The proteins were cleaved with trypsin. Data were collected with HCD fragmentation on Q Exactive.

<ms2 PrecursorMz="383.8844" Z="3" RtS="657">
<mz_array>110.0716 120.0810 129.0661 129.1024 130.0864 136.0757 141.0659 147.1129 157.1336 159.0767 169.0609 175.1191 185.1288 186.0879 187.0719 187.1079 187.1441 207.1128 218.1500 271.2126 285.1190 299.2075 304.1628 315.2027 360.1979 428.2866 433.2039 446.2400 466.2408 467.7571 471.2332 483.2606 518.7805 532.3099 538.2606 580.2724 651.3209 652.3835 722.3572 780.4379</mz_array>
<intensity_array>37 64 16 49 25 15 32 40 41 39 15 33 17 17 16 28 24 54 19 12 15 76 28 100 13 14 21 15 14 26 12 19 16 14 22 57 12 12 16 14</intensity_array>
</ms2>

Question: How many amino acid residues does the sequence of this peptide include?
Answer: A total of 11 residues.

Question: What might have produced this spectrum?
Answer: LAGQQSHIPAK
Match confidence: 0.99

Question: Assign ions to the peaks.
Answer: 110.0716: imm H, 129.1024: y1-18, 130.0864: y1-17, 147.1129: y1, 157.1336: a2, 185.1288: b2, 218.1500: y2, 315.2027: y3, 428.2866: y4, 446.2400: y8-17(2+), 466.2408: internal-QSHI, 483.2606: y9(2+), 518.7805: y10(2+), 652.3835: y6, 722.3572: b7, 780.4379: y7

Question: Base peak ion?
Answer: m/z 315.2027 = y3; the last 3 residues (PAK), charge 1+.